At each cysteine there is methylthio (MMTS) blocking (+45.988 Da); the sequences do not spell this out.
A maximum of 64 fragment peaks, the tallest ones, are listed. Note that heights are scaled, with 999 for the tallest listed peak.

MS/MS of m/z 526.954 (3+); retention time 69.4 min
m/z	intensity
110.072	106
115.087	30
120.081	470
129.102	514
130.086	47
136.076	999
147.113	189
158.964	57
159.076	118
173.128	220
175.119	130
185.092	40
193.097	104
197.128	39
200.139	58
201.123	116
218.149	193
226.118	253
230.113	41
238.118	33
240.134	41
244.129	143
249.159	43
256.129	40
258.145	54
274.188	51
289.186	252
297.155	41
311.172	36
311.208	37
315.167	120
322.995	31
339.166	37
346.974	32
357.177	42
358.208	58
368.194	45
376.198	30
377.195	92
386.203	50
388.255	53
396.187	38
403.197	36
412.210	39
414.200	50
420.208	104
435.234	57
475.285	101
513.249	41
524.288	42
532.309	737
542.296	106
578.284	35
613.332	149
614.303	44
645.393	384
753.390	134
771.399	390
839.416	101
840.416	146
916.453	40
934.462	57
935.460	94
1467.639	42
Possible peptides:
1. TGAKPSATGYLGSVAAK (prob. 0.99)
Chemical formula: C69H115N19O23 | Explained intensity: 71% | Bonds covered: 13 of 16 | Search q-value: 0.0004 | Source protein: Protein Wiz (WIZ, O95785) | Position in protein: 1340-1356 | Organism: Homo sapiens | Neutral mass: 1577.840 Da | Termini: one end was not made by the enzyme | Order not shown by the fragments: T1-G2, P5-S6, T8-G9
Matched peaks: 147.11: y1 +K, 218.15: y2 +A, 289.19: y3 +A, 388.26: y4 +V, 475.29: y5 +S, 532.31: y6 +G, 645.39: y7 +L, 159.08: b2 +TG, 230.11: b3 +A, 358.21: b4 +K, 542.30: b6 +PS, 613.33: b7 +A, 771.40: b9 +TG, 386.20: b9^2, 934.46: b10 +Y, 129.10: y1-H2O, 130.09: y1-NH3, 200.14: y2-H2O, 201.12: y2-NH3, 258.15: y6-NH3^2, 524.29: b6-H2O, 753.39: b9-H2O, 377.20: b9-H2O^2, 916.45: b10-H2O, 185.09: internal-PS, 226.12: internal-GSV-H2O, 238.12: internal-PSA-H2O, 244.13: internal-GSV, 256.13: internal-PSA, 315.17: internal-GSVA, 357.18: internal-PSAT, 414.20: internal-PSATG, 136.08: imm(Y)

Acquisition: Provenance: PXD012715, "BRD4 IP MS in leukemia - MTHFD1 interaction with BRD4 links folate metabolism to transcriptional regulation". Sample source (organism): Homo sapiens. Sample conditions: material: nuclear extract of leukemia cells; treatment: anti-BRD4 pull-down; extract: BRD4 immunopurification, on-bead digest. Cleavage enzyme: trypsin. The measurements used Q Exactive as the mass spectrometer and HCD for fragmentation.